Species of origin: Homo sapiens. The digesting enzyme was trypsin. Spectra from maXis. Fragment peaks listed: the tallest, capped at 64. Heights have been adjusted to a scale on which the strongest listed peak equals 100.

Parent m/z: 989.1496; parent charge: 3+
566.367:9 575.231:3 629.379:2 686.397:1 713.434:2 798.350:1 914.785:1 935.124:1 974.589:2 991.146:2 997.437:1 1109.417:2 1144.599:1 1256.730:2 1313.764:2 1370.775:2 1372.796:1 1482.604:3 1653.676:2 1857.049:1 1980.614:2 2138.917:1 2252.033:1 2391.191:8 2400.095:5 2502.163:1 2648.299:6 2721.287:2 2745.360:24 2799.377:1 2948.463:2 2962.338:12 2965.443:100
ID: unassigned
Measured neutral mass: 2964.427 Da